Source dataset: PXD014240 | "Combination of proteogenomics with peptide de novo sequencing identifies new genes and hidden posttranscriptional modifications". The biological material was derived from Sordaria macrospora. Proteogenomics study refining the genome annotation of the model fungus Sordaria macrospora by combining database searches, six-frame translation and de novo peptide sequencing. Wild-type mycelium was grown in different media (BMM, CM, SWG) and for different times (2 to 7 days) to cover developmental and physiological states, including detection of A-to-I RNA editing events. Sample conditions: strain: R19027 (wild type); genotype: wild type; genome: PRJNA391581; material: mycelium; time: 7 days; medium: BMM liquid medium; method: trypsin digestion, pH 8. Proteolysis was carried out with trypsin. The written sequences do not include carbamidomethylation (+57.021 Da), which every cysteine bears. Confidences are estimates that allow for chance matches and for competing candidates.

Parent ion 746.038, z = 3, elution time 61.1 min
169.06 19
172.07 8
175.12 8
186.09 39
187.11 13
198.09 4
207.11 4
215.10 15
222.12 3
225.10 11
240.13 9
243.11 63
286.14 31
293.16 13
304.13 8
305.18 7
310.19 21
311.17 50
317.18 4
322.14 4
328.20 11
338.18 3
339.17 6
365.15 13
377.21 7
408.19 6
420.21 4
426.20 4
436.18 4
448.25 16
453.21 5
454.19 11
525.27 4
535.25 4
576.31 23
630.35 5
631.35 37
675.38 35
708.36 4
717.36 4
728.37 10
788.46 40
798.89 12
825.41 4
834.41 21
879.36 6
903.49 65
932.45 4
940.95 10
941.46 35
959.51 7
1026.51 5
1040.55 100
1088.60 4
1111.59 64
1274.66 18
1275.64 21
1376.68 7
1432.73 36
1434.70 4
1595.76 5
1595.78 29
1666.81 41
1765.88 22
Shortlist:
1) ANGIDVAYGTYAHDIVQATTR (secure)
Modified residues: none
Matched intensity: 63%
Source protein: Prenylcysteine lyase domain-containing protein (SMACR_06050, A0A8S8ZK22)
Protein's organism: Sordaria macrospora
Precursor neutral mass: 2235.092 Da
Residues whose order the peaks leave open: A1-N2, Y8-Y11
Fragment matches: 175.12 is y1 +R; 377.21 is y3 +TT; 448.25 is y4 +A; 576.31 is y5 +Q; 675.38 is y6 +V; 788.46 is y7 +I; 903.49 is y8 +D; 1040.55 is y9 +H; 1111.59 is y10 +A; 1595.78 is y14; 1666.81 is y15 +A; 1765.88 is y16 +V; 940.95 is y17^2 +D; 186.09 is b2 +AN; 243.11 is b3 +G; 932.45 is y17-NH3^2; 169.06 is b2-NH3; 225.10 is b3-H2O; 338.18 is b4-H2O; 339.17 is b4-NH3; 453.21 is b5-H2O; 454.19 is b5-NH3; 172.07 is int NG; 187.11 is int DV-CO; 215.10 is int DV; 286.14 is int GID; 304.13 is int YGT-H2O; 322.14 is int YGT